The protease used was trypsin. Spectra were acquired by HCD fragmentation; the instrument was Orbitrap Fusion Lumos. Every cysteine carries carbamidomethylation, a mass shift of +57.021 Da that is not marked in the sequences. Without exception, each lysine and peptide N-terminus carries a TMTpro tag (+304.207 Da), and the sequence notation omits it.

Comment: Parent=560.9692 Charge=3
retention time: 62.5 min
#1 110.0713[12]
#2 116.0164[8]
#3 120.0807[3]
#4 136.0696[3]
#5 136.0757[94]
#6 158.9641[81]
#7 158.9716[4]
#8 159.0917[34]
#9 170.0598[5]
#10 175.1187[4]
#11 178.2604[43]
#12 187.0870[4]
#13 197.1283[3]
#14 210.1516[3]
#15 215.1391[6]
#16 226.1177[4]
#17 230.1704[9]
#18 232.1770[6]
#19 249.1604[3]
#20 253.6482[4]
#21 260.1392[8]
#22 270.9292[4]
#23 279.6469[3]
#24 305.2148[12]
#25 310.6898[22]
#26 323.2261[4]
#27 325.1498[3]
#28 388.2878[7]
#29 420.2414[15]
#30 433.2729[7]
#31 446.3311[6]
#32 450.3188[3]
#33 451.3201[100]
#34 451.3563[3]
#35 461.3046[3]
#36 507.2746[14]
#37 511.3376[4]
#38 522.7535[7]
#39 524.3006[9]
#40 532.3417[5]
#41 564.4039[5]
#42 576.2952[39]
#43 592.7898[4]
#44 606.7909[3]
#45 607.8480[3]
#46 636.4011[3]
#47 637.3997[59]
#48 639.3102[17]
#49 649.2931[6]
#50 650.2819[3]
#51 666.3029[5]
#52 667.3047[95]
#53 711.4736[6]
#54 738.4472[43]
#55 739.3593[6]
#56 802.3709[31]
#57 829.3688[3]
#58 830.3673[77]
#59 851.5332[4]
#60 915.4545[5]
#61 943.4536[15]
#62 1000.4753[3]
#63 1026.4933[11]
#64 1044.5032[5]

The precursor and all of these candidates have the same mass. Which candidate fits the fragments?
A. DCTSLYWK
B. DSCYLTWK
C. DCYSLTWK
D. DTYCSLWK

Best fit: B

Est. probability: 0.99
Assigned peaks:
mz,ion
451.32,y1
637.40,y2
738.45,y3
851.53,y4
420.24,b1
507.27,b2
667.30,b3
830.37,b4
943.45,b5
1044.50,b6
310.69,y2-NH3++
649.29,b3-H2O
1026.49,b6-H2O
639.31,a3
802.37,a4
915.45,a5
197.13,int LT-H2O
215.14,int LT
136.08,imm(Y)
159.09,imm(W)
305.21,cleaved tag